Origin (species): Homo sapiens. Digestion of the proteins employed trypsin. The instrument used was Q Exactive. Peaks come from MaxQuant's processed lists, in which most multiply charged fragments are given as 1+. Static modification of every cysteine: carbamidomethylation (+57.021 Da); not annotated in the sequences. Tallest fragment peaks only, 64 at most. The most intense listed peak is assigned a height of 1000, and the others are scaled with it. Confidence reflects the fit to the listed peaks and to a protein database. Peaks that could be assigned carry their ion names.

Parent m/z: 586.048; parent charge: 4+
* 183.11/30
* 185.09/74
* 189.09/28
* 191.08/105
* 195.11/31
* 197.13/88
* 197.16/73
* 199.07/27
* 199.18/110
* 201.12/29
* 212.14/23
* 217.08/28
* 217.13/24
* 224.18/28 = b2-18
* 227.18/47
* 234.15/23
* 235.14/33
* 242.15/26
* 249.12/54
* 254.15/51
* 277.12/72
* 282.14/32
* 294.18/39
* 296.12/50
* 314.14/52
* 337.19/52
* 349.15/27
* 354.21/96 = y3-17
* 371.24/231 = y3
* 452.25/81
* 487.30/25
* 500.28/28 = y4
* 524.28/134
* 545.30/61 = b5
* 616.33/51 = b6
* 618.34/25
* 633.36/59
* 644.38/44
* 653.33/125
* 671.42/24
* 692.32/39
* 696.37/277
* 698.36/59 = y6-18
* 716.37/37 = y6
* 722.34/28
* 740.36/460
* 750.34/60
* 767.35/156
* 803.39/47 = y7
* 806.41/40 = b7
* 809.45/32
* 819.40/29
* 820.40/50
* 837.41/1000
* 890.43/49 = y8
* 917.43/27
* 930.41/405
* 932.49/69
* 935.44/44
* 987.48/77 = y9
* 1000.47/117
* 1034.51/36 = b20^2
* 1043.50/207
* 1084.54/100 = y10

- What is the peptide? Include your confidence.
  KISSEAW(kyn)PPVGTPPSSESEPVR 90%

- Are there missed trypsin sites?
  1, C-terminal to K1.

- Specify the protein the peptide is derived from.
  Hematopoietic lineage cell-specific protein (HCLS1, P14317), residues 297 to 318.

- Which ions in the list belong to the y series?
  y3, y4, y6, y7, y8, y9 and y10.